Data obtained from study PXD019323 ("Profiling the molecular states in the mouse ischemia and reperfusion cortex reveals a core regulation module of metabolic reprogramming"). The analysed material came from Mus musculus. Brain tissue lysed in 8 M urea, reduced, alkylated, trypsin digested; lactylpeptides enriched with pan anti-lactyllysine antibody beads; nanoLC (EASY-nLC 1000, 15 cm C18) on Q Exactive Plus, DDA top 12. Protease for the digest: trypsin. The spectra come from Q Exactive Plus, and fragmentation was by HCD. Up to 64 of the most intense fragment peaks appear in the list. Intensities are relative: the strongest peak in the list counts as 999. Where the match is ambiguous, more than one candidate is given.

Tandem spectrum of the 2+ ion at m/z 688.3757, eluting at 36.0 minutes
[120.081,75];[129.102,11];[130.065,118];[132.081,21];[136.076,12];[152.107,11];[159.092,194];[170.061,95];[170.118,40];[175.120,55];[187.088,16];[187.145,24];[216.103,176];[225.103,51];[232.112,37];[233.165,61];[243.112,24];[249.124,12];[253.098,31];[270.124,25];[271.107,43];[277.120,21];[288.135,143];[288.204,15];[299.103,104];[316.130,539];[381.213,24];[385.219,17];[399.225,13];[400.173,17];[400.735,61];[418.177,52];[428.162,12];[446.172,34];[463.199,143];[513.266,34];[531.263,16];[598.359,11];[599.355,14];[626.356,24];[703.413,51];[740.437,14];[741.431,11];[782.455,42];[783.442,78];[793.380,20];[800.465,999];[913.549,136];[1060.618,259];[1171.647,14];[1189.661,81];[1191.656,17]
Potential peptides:
#1 WEFIPSK[hydroxyisobutyryl]NLR 0.90
Chemical formula: C65H98N16O17; Calculated monoisotopic mass: 1374.7296 Da; Bond coverage: 7 of 9; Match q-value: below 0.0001; Protein: V-type proton ATPase catalytic subunit A (Atp6v1a, P50516); Position in protein: 133-142; Species: Mus musculus; Residues whose order the peaks leave open: S6-N8
Annotation: {"175.12": "y1", "288.20": "y2", "703.41": "y5", "800.47": "y6", "400.74": "y6 2+", "913.55": "y7", "1060.62": "y8", "1189.66": "y9", "316.13": "b2", "463.20": "b3", "385.22": "y3-NH3", "599.36": "y4-NH3", "782.46": "y6-H2O", "783.44": "y6-NH3", "1171.65": "y9-H2O", "288.14": "a2", "249.12": "int(EF-CO)", "277.12": "int(EF)", "381.21": "int(PSK[hydroxyisobutyryl]-H2O)", "399.23": "int(PSK[hydroxyisobutyryl])", "513.27": "int(PSK[hydroxyisobutyryl]N)", "626.36": "int(PSK[hydroxyisobutyryl]NL)", "120.08": "imm(F)", "159.09": "imm(W)"}